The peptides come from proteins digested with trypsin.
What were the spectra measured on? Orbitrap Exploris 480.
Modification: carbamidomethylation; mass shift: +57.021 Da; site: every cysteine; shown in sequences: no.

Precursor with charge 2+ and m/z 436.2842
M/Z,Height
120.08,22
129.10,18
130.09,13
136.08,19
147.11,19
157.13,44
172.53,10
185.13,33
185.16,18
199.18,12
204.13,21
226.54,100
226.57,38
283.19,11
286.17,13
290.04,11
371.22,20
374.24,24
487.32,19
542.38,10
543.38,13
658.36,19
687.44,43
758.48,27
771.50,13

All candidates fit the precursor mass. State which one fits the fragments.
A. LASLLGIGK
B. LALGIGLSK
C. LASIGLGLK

A - LASLLGIGK. Matched ions (b and y): 7 for A, 4 for B and 5 for C.

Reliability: 0.99
Annotation: 147.11 y1, 204.13 y2, 374.24 y4, 487.32 y5, 687.44 y7, 758.48 y8, 185.13 b2, 129.10 y1-H2O, 130.09 y1-NH3, 157.13 a2